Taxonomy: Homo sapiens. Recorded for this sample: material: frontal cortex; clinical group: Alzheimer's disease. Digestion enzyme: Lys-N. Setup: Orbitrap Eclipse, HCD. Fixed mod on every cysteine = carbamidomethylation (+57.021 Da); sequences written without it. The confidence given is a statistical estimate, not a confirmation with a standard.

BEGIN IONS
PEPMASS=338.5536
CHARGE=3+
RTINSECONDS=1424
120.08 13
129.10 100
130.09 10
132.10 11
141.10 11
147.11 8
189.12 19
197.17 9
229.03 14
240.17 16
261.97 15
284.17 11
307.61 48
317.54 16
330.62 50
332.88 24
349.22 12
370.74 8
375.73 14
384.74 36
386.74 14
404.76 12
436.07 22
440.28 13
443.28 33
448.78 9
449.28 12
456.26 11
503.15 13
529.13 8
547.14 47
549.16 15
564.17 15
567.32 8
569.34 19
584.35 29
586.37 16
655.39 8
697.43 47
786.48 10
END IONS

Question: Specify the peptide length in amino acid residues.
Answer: 9 residues long.

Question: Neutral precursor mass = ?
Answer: By the relation M = (m/z − 1.00728) × 3, M is 1012.639 Da.

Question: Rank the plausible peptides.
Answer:
- KLARDLKAV (prob. 0.99)

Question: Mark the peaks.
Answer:
y2: 189.12
b5-NH3^2: 284.17
precursor-NH3^3: 332.88
b6^2: 349.22
y7^2: 386.74
b7-NH3^2: 404.76
b8-NH3^2: 440.28
y8^2: 443.28
b8^2: 448.78
int LARD: 456.26
b5-NH3: 567.32
b5: 584.35
b6: 697.43

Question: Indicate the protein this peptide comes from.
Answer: Cell division control protein 42 homolog (CDC42, P60953), residues 144 to 152.

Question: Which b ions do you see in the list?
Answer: b5, b6 and b8.

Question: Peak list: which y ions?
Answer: y2, y7 and y8.

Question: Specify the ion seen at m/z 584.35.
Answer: The ion b5 accounts for m/z 584.35: the first 5 residues (KLARD), charge 1+.